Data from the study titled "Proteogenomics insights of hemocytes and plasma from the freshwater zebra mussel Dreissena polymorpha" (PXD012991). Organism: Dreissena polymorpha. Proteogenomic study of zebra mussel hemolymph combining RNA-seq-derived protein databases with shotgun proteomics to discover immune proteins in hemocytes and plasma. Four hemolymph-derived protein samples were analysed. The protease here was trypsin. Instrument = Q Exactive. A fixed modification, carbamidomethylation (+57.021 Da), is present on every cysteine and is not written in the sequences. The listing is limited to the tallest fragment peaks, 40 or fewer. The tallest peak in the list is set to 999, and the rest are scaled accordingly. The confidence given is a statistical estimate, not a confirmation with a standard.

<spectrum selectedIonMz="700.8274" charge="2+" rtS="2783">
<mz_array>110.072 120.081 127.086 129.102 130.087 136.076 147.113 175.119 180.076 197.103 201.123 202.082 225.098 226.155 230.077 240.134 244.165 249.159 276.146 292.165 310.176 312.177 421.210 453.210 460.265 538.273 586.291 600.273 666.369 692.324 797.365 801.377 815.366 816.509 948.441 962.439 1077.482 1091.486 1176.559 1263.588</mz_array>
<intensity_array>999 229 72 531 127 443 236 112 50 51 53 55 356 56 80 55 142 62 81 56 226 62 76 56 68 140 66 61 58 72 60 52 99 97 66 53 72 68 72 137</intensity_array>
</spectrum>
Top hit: HSVEFTNFEYK
Reliability: firm, 99%
Elemental formula: C65H89N15O20; Error: -0.4 ppm; Matched intensity: 77%; Backbone bonds with an ion: 9 of 10; Source protein: Uncharacterized protein (DPMN_150834, A0A9D4J6Q1); Protein positions: 224-234; Order taken from the database: T6-N7
Marked peaks: 147.113 y1+ +K, 310.176 y2+ +Y, 586.291 y4+ +FE, 801.377 y6+ +TN, 948.441 y7+ +F, 1077.482 y8+ +E, 1176.559 y9+ +V, 1263.588 y10+ +S, 225.098 b2+ +HS, 453.210 b4+ +VE, 600.273 b5+ +F, 815.366 b7+ +TN, 962.439 b8+ +F, 1091.486 b9+ +E, 129.102 y1-H2O+, 130.087 y1-NH3+, 292.165 y2-H2O+, 421.210 y3-H2O+, 797.365 b7-H2O+, 197.103 a2+, 692.324 p-NH3++, 110.072 imm. H, 120.081 imm. F, 136.076 imm. Y